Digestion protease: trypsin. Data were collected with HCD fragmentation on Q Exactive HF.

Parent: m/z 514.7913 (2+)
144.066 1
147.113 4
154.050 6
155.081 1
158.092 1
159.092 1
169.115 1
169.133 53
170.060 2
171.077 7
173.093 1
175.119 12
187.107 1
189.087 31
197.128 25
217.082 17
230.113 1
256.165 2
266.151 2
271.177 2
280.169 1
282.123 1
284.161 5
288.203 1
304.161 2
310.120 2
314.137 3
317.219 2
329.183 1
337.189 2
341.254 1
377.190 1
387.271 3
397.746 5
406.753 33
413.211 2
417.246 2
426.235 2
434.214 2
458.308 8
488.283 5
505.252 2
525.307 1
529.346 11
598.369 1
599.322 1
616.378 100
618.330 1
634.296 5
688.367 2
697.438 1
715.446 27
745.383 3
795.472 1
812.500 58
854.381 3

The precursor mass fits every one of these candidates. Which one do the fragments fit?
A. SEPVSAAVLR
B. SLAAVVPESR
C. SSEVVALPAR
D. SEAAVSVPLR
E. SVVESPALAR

A, i.e. SEPVSAAVLR. Ion types: b and y; matched: 11 for A, 1 for B, 1 for C, 5 for D and 2 for E.

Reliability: very high, 99%
Matched peaks:
* 175.12 = y1
* 288.20 = y2
* 387.27 = y3
* 458.31 = y4
* 529.35 = y5
* 616.38 = y6
* 715.45 = y7
* 812.50 = y8
* 406.75 = y8^2
* 217.08 = b2
* 314.14 = b3
* 158.09 = y1-17
* 271.18 = y2-17
* 598.37 = y6-18
* 697.44 = y7-18
* 795.47 = y8-17
* 397.75 = y8-18^2
* 189.09 = a2
* 169.13 = int PV-28
* 187.11 = int VS
* 197.13 = int PV
* 230.11 = int SAA
* 266.15 = int PVS-18
* 284.16 = int PVS
* 329.18 = int VSAA
* 426.24 = int PVSAA
* 525.31 = int PVSAAV